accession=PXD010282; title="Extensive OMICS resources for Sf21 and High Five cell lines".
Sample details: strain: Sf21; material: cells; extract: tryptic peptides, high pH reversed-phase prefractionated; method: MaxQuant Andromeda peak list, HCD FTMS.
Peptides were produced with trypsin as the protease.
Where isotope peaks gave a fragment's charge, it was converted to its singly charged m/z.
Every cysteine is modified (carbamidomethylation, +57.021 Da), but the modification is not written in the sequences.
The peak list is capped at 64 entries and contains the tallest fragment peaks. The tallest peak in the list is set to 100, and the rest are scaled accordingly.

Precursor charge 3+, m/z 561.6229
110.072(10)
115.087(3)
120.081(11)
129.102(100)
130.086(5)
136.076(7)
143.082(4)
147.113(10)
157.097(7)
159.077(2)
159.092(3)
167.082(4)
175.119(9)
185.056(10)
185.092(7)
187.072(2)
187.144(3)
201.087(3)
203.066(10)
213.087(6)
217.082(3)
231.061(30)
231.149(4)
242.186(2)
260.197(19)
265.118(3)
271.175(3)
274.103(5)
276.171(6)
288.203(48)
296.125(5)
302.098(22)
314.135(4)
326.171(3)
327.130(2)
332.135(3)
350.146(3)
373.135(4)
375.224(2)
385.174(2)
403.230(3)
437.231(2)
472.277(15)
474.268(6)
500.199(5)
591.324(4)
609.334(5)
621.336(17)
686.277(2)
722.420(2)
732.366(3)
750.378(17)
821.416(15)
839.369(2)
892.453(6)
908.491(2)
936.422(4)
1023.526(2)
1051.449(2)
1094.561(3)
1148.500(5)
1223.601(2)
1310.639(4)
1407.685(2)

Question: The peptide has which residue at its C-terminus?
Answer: Lysine, i.e. K.

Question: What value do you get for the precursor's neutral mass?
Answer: Neutral mass = 3 × (m/z − 1.00728) = 1681.847 Da.

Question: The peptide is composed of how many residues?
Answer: It has 14 residues.

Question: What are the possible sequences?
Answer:
1. FKPSEADWLHPDIK, probability 99%

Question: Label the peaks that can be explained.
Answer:
ion	m/z
y1	147.113
y2	260.197
y3	375.224
y4	472.277
y5	609.334
y6	722.420
y7	908.491
y8	1023.526
y9	1094.561
y10	1223.601
y11	1310.639
y12	1407.685
b2	276.171
y1-H2O	129.102
y1-NH3	130.086
y2-H2O	242.186
y5-H2O	591.324
internal PSE-H2O	296.125
internal PSE	314.135
internal PDI	326.171
internal HPD	350.146
internal PSEA	385.174
internal WLH	437.231
internal PSEAD	500.199
internal PSEADW	686.277
imm. H	110.072
imm. F	120.081
imm. W	159.092